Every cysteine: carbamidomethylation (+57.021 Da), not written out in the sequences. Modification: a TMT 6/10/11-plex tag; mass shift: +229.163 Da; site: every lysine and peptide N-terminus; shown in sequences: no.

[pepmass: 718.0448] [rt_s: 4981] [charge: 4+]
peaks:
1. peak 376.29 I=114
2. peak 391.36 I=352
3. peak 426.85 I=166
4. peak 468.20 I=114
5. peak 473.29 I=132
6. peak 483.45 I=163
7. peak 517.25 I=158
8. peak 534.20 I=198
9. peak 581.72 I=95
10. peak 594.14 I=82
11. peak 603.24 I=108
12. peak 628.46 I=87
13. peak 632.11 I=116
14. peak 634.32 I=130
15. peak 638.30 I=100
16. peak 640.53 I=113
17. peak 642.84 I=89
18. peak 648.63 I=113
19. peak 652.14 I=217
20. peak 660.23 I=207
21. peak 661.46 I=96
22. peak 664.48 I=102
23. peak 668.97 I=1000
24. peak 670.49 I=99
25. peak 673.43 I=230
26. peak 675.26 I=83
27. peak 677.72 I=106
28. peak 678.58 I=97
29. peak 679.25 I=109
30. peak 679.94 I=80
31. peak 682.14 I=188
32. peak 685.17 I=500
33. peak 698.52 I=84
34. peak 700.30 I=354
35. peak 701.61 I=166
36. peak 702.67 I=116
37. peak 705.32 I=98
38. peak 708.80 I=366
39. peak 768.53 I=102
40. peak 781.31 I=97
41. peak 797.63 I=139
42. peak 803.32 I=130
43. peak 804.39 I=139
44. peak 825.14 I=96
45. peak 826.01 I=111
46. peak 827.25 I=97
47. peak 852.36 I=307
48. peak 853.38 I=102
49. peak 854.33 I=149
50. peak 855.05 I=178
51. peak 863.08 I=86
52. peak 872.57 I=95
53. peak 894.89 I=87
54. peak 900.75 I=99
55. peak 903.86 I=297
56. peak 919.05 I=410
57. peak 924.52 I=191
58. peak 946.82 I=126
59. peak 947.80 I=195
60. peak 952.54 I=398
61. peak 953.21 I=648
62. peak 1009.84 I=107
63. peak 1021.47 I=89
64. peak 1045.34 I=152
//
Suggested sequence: AFWM[Oxidation]AIGGDRDEIEGLS[Phospho]S[Phospho]DEEH, probability 0.98
Chemical formula: C113[13C]4H176N29[15N]O48P2S
Mass error: -1.8 ppm
Intensity explained: 23%
Cleavages seen: 9 of 21
Precursor neutral mass: 2868.150 Da
Labelled peaks:
  863.08 y6
  924.52 y15²⁺
  953.21 y16²⁺
  634.32 b3
  781.31 b4
  391.36 b4²⁺
  852.36 b5
  854.33 b13²⁺
  919.05 b14²⁺
  947.80 b15²⁺
  853.38 b5+i

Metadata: Species sampled: Homo sapiens. Conditions of this sample: strain: HEK293T; material: cells; extract: phosphopeptide enrichment (Fe-NTA); fraction: 6. The proteins underwent trypsin digestion. The measurements used Orbitrap Fusion Lumos as the mass spectrometer and CID for fragmentation. MS2 resolution: low (0.5 m/z tolerance).